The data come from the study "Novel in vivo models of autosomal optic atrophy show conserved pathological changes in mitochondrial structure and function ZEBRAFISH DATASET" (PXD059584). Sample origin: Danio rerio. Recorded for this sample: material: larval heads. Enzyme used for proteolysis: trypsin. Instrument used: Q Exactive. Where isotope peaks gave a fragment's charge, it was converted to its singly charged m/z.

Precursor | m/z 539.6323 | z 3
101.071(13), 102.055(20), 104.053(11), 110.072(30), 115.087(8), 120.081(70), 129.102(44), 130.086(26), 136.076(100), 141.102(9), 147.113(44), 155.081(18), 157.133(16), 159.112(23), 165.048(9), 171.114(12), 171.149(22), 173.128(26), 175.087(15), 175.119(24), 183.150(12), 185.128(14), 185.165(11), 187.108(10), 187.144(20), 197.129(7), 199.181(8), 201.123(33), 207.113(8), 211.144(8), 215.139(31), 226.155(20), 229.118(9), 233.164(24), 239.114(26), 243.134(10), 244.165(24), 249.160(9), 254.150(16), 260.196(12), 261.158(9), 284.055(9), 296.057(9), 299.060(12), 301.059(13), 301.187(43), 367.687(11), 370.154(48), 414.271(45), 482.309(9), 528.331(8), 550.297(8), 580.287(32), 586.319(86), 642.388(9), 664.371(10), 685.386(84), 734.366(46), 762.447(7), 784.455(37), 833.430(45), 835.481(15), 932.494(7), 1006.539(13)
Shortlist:
#1 THMPLPGVVVGDIGPK [high, 99%]
Modifications: none; Formula: C73H121N19O20S; Mass error: -0.3 ppm; Explained intensity: 56%; Backbone bonds with an ion: 11 of 15; Neutral mass: 1615.875 Da
Peak labels:
  147.113 y1
  244.165 y2
  301.187 y3
  414.271 y4
  586.319 y6
  685.386 y7
  784.455 y8
  239.114 b2
  370.154 b3
  580.287 b5
  734.366 b7
  367.687 b7^2+
  833.430 b8
  932.494 b9
  129.102 y1-H2O
  130.086 y1-NH3
  226.155 y2-H2O
  155.081 int. PG
  171.114 int. IG
  183.150 int. PL-CO
  201.123 int. DI-CO
  211.144 int. PL
  229.118 int. DI
  254.150 int. PGV
  104.053 imm(M)
  110.072 imm(H)